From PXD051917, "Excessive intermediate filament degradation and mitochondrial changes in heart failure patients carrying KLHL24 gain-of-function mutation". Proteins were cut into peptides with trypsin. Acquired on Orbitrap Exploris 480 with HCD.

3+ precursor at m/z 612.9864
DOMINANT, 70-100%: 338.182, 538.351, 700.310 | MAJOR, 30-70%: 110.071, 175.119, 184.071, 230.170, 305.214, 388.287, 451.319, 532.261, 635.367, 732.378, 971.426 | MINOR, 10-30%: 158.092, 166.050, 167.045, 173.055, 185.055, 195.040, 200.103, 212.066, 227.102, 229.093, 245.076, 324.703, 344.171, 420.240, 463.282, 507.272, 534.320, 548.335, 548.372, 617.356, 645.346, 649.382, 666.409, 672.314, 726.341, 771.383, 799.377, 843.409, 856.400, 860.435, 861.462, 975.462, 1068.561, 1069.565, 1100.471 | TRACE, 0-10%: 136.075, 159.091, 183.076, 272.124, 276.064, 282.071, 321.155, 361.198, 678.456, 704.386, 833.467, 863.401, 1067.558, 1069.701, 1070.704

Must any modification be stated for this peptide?
Yes - a TMTpro tag on the N-terminus.

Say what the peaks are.
338.18 (y_2) | 110.07 (immonium H) | 305.21 (intact tag) | 175.12 (y_1) | 635.37 (b_4) | 534.32 (b_3) | 726.34 (y_6) | 861.46 (b_6) | 158.09 (y_1-NH3) | 463.28 (b_2) | 617.36 (b_4-H2O) | 863.40 (y_7) | 136.08 (immonium Y) | 321.16 (y_2-NH3) | 833.47 (a_6)

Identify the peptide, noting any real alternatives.
(+304.21)-GTATPELHTATDYR, probability 99%

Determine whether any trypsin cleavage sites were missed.
Zero.

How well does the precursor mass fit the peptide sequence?
The calculated m/z is 612.9852, so the error is +1.9 ppm.

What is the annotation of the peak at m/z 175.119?
The signal at m/z 175.119 is annotated y_1: the last residue (R), charge 1+.

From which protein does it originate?
A-kinase anchor protein 13 (AKAP13, Q12802), residues 812 to 825.